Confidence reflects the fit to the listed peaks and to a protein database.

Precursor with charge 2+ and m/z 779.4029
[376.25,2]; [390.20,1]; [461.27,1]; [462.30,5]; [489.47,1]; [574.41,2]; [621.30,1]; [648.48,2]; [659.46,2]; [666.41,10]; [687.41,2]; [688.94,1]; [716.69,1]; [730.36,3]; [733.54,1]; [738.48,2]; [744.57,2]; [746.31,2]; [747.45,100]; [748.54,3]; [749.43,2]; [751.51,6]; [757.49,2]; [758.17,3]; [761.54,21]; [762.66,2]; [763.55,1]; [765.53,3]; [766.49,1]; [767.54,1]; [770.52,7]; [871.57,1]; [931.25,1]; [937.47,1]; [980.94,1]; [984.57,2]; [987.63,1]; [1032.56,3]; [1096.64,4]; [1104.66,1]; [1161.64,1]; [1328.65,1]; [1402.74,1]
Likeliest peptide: [TMT6plex]-C[Carbamidomethyl]AIIM[Oxidation]FDVTSR - 70%
Precursor neutral mass: 1556.791 Da
Annotation:
462.30 → y4
574.41 → b3
770.52 → parent-H2O^2
1096.64 → b7

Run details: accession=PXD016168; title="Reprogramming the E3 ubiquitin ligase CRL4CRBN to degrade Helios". Organism of origin: Homo sapiens. Recorded for this sample: run type: fraction series; strain: Jurkat; material: cells; health: T-cell acute lymphoblastic leukemia cell line; time: 4 hours; tmt channels: vehicle (DMSO) x3, ALV1 1 µM, ALV2 1 µM; fraction: 10. Proteolysis was carried out with trypsin. Fragmentation was carried out by CID, with Orbitrap Fusion Lumos as the instrument. The fragment scans are low resolution (about ±0.5 m/z).